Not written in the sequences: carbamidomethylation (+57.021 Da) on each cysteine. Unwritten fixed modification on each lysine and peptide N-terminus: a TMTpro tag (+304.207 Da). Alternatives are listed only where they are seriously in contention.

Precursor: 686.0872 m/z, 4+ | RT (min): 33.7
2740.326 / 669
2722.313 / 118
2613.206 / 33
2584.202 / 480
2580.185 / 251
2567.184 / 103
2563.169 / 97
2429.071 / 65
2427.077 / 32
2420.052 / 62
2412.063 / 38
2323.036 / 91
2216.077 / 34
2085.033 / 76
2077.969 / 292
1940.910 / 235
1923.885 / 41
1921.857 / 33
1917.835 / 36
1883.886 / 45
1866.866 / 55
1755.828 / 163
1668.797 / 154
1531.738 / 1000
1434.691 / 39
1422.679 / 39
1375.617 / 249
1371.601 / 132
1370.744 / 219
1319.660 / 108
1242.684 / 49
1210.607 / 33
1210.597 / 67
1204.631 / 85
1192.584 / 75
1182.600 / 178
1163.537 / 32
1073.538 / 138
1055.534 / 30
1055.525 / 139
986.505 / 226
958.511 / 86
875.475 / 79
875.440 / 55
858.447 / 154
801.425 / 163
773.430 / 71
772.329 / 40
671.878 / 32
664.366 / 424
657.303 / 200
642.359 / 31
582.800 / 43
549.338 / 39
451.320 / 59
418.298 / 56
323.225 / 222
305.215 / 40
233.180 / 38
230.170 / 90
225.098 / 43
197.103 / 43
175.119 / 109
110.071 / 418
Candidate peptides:
1) LMDHGQSHPDDKDMYSTR	99%
Calculated mass: 2740.3194 Da
Precursor mass error: +0.1 ppm
Intensity explained: 60%
Cleavages seen: 15 of 17
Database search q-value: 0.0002
Order not shown by the fragments: Y15-T17
Identified fragments:
110.071,H immonium
175.119,y1
197.103,internal SH-CO
225.098,internal SH
305.215,tag ion
418.298,b1
549.338,b2
657.303,y5
664.366,b3
772.329,y6
773.430,a4
801.425,b4
858.447,b5
875.440,internal PDDKD
958.511,a6
986.505,b6
1055.525,b7-H2O
1073.538,b7
1182.600,a8
1192.584,b8-H2O
1204.631,y7
1210.597,b8
1319.660,y8
1422.679,b10
1434.691,y9
1531.738,y10
1668.797,y11
1755.828,y12
1866.866,y13-NH3
1883.886,y13
1923.885,y14-NH3
1940.910,y14
2077.969,y15
2085.033,b13
2216.077,b14

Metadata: The material is from Rattus norvegicus. Recorded for this sample: material: hippocampus; time: young adult (8 weeks old at start); tmt mix: ethanol gavage and water gavage rats; fraction: 21. The sample was digested using trypsin. Recorded on Q Exactive HF.